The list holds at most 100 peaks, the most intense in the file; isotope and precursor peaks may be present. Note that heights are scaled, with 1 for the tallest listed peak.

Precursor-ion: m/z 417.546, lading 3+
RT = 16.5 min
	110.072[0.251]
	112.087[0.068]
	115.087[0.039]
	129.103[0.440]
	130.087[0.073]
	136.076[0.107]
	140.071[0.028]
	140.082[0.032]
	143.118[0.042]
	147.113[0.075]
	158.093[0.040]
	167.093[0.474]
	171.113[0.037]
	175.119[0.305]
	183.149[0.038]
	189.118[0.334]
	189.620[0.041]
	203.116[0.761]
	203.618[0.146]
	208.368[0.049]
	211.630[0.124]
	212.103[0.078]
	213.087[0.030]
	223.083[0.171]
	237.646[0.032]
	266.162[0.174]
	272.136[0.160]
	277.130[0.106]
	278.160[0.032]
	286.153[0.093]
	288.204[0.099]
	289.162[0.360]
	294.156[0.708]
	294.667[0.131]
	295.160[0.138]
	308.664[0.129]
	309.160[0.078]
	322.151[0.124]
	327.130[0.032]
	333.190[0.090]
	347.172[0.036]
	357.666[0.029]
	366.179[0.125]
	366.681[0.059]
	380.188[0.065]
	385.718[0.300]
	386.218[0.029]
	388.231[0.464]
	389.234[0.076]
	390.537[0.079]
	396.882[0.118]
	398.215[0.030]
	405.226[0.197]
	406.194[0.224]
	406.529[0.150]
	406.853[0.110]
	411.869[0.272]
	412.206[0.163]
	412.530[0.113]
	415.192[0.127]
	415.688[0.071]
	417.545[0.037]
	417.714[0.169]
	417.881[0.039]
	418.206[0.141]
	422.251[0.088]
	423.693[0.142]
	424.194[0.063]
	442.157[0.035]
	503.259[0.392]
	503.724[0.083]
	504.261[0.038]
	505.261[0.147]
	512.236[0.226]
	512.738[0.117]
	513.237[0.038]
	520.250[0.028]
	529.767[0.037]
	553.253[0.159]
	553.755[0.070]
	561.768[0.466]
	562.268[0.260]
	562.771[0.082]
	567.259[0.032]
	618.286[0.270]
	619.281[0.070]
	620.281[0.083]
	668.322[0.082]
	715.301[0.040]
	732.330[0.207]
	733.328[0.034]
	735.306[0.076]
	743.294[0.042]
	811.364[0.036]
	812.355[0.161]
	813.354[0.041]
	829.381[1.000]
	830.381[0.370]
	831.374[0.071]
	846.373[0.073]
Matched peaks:
- Imm-H, 110.072
- Imm-R-NH3, 112.087
- y1-NH3+, 158.093
- y1+, 175.119
- b3-NH3++, 203.116
- b3-NH3++ isotope, 203.618
- b3++, 211.630
- internal PN, 212.103
- internal VH[+57.0215]-CO, 266.162
- y2-NH3+, 272.136
- y7+++, 277.130
- y2+, 289.162
- internal VH[+57.0215], 294.156
- internal VH[+57.0215] isotope, 295.160
- b5-NH3++, 308.664
- internal PND, 327.130
- y6-H2O++, 357.666
- b6-NH3++, 366.179
- b6-NH3++ isotope, 366.681
- y3+, 388.231
- y3+ isotope, 389.234
- b3-NH3+, 405.226
- y7-H2O++, 406.194
- prec-NH3+++, 411.869
- prec-NH3+++ isotope, 412.206
- y7++, 415.192
- prec+++, 417.545
- prec+++ isotope, 417.881
- b3+, 422.251
- b7-NH3++, 423.693
- b7-NH3++ isotope, 424.194
- internal PNDD, 442.157
- y4+, 503.259
- y8-NH3++, 503.724
- y4+ isotope, 504.261
- y8++, 512.236
- y8++ isotope, 512.738
- y8++ 2nd isotope, 513.237
- y9-NH3++, 553.253
- y9-NH3++ isotope, 553.755
- y9++, 561.768
- y9++ isotope, 562.268
- y9++ 2nd isotope, 562.771
- y5+, 618.286
- y6-NH3+, 715.301
- y6+, 732.330
- y6+ isotope, 733.328
- y7-H2O+, 811.364
- y7-NH3+, 812.355
- y7-NH3+ isotope, 813.354
- y7+, 829.381
- y7+ isotope, 830.381
- b7-NH3+, 846.373
Suggested sequence: KVH[+57.0215]PNDDVNR
Certainty: high
Bonds covered: 9 of 9 | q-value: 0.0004 | Measured neutral mass: 1249.616 Da | Residues the ladder does not order: none

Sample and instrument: Sample source (organism): Burkholderia sp. H5.7(2011). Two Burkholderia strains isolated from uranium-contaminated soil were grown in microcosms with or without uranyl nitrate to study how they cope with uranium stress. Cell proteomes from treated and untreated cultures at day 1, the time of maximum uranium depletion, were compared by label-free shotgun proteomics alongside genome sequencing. Sample details: strain: SRS-46; genome: SAMN08567954; material: cells; treatment: untreated (no uranium); dose: 0 µM uranium; time: 1 day; medium: 4 M medium with 0.04% yeast extract. The digesting enzyme was trypsin. Tandem mass spectra were obtained on Q Exactive.